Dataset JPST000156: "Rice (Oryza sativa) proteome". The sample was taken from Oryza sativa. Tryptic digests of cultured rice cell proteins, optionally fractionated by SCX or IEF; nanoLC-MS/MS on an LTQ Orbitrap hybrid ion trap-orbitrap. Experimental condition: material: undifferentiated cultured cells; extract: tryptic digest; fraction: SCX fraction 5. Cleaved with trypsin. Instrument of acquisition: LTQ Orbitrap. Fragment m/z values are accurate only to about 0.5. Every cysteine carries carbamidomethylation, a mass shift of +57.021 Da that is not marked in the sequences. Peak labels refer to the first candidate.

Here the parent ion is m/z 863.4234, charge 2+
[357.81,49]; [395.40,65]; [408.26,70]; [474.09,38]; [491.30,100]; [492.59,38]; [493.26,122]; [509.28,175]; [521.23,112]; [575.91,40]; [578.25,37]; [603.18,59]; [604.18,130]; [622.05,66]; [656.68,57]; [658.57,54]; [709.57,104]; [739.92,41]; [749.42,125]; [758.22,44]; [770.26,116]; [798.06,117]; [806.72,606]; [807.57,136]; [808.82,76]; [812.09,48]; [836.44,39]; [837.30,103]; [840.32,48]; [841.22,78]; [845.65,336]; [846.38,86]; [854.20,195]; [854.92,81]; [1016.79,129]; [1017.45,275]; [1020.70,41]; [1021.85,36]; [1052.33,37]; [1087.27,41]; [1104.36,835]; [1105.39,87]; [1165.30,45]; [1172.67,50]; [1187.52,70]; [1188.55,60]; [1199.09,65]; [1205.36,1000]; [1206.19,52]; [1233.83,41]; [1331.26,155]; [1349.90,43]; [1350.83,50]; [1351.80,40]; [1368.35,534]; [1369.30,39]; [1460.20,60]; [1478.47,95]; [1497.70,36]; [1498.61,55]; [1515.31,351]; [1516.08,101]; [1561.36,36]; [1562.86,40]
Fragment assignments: 770.26 y6; 1017.45 y8; 1104.36 y9; 1205.36 y10; 603.18 y10^2+; 1368.35 y11; 1515.31 y12; 758.22 y12^2+; 806.72 y13^2+; 521.23 b4; 622.05 b5; 1331.26 b11; 1478.47 b12; 491.30 y4-18; 840.32 y7-17; 1087.27 y9-17; 1187.52 y10-18; 1498.61 y12-17; 749.42 y12-18^2+; 604.18 b5-18; 1052.33 b9-18; 493.26 a4; 841.22 a7; 509.28 y4 or y8^2+; 854.20 precursor-18^2+; 1105.39 y9 isotope; 1188.55 y10-18 isotope; 1206.19 y10 isotope; 1369.30 y11 isotope
Leading candidate: LPFYTSCSNFNFTK - high
Precursor error: +26.3 ppm | Cleavages seen: 9 of 13 | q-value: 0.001 | Observed mass: 1724.832 Da